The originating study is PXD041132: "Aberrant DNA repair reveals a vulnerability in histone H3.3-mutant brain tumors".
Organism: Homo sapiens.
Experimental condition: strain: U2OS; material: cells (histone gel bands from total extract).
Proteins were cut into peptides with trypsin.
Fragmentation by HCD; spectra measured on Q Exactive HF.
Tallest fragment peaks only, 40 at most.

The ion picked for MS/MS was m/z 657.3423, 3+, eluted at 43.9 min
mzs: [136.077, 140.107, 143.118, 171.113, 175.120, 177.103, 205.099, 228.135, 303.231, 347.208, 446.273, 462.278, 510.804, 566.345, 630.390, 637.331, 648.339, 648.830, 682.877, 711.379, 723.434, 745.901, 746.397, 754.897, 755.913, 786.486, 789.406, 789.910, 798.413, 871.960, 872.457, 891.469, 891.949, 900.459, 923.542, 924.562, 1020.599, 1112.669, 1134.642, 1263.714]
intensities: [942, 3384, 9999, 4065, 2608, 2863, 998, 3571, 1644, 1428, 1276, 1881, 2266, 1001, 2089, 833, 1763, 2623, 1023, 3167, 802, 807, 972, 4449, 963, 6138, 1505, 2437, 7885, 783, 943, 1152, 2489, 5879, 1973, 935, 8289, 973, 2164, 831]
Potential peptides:
- AVGFSSGTENPHGVK(prop)AVTR - 90%
Mods: propionylation on K15
Molecular formula: C85H136N26O28
Theoretical neutral mass: 1969.0017 Da
Protein match: Prolyl 3-hydroxylase 1 (P3H1, Q32P28)
Fragment ions:
  143.118 a2
  1020.599 y9
  798.413 y15²⁺
  786.486 y7
  900.459 y17²⁺
  754.897 y14²⁺
  171.113 b2
  228.135 b3
  711.379 y13²⁺
  177.103 int GF-CO
  175.120 y1
  891.949 y17-NH3²⁺
  789.910 y15-H2O²⁺ M+1
  510.804 y9²⁺
  1134.642 y10
  630.390 y5
  923.542 y8
  462.278 y8²⁺
  789.406 y15-H2O²⁺
  446.273 y4
  682.877 y12²⁺
  205.099 int GF